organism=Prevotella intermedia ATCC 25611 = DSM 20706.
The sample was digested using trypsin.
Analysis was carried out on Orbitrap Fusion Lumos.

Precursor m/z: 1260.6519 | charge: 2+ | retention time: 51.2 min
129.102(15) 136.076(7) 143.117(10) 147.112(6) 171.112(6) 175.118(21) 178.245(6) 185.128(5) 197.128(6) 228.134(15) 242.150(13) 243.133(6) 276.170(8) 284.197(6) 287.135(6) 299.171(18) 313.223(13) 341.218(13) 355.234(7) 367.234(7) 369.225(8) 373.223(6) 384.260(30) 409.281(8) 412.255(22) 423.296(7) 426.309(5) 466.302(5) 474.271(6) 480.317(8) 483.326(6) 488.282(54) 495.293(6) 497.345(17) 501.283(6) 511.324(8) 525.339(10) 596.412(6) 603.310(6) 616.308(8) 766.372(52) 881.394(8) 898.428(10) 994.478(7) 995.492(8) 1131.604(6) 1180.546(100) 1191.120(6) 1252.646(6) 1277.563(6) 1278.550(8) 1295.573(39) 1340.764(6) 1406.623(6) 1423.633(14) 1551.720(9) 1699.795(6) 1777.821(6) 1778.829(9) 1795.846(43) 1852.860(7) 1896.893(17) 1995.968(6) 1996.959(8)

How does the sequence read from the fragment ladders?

Precursor at m/z 1260.6519 and 2+, hence neutral mass 2519.289 Da.

With water plus a proton (19.018) as the starting point, the y ladder from the C-terminus reads:
y1 175.118: +156.100 = R
y? 488.282: +313.164 = a gap, left open
y? 603.310: +115.028 = D
y? 766.372: +163.062 = Y
y? 881.394: +115.022 = D
y? 994.478: +113.084 = L/I
y? 1180.546: +186.068 = a gap that may be W, or A + D, or E + G (this step gives no order)
y? 1295.573: +115.027 = maybe D
y? 1423.633: +128.060 = Q
y? 1551.720: +128.087 = K
y? 1795.846: +244.126 = a gap that may be F + P, or L/I + M (this step gives no order)
y? 1896.893: +101.047 = T
y? 1995.968: +99.075 = V
Beyond the last y ion, up to the whole peptide (MH+): 524.33 = a gap, left open

Here is the b series, read from the N-terminus and starting from a proton (1.007):
b2 171.112: +170.105 = a gap that may be A + V, or G + L/I (this step gives no order)
b3 228.134: +57.022 = G
b4 341.218: +113.084 = L/I
b5 412.255: +71.037 = A
b6 525.339: +113.084 = L/I
b? 1340.764: +815.425 = a gap, left open

So far the sequence reads [gap 170.105]GLALVT[gap 244.126]KQ[gap 115.027][gap 186.068]LDYD[gap 313.164]R, with masses in place of the unread parts. Any L could be I.

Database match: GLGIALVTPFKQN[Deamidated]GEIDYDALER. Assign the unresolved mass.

The gap of 170.105 is GL, calculated 170.106.
The gap of 244.126 is PF, calculated 244.121.
The gap of 115.027 is N[Deamidated], calculated 115.027.
The gap of 186.068 is GE, calculated 186.064.
The gap of 313.164 is ALE, calculated 313.164.
Whole peptide: calculated 2519.291 Da, measured 2519.289.

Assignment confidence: 99%
Labelled peaks: {"136.076": "imm(Y)", "143.117": "a2", "171.112": "b2", "175.118": "y1", "185.128": "int IA", "228.134": "b3", "242.150": "int GIA", "243.133": "int EI", "276.170": "int FK", "284.197": "int LGI", "287.135": "y2-NH3", "313.223": "a4", "341.218": "b4", "355.234": "int LGIA", "373.223": "int PFK", "384.260": "a5", "412.255": "b5", "474.271": "int TPFK", "488.282": "y4", "497.345": "a6", "501.283": "int PFKQ", "525.339": "b6", "603.310": "y5", "616.308": "int PFKQN[Deamidated]", "766.372": "y6", "881.394": "y7", "898.428": "y15²⁺", "994.478": "y8", "1180.546": "y10", "1277.563": "y11-H2O", "1278.550": "y11-NH3", "1295.573": "y11", "1340.764": "b13", "1423.633": "y12", "1551.720": "y13", "1777.821": "y15-H2O", "1778.829": "y15-NH3", "1795.846": "y15", "1896.893": "y16", "1995.968": "y17", "1996.959": "y17 13C"}